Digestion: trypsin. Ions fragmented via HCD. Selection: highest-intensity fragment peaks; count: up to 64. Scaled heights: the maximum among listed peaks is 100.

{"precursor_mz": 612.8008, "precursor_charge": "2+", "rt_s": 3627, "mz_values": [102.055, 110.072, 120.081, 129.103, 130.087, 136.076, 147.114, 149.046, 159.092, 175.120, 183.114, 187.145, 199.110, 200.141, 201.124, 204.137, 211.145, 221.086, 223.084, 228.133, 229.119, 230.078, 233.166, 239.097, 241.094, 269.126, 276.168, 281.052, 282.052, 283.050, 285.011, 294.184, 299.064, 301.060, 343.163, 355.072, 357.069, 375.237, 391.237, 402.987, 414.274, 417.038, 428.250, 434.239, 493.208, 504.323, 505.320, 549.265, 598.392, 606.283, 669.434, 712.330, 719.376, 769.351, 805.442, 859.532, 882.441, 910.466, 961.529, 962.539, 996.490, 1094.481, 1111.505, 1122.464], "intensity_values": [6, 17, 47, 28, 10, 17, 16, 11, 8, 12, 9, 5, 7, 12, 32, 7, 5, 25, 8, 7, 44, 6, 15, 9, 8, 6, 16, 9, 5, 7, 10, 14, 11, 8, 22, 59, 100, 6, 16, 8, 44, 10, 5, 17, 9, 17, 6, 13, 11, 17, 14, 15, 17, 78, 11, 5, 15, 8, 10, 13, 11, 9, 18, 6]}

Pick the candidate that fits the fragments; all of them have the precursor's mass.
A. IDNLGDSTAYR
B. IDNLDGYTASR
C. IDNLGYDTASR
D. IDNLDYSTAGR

Choice C, IDNLGYDTASR.

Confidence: 99%
Peak assignments: 175.120 [y1]; 434.239 [y4]; 549.265 [y5]; 712.330 [y6]; 769.351 [y7]; 882.441 [y8]; 996.490 [y9]; 1111.505 [y10]; 229.119 [b2]; 343.163 [b3]; 1094.481 [y10-NH3]; 201.124 [a2]; 136.076 [Imm-Y]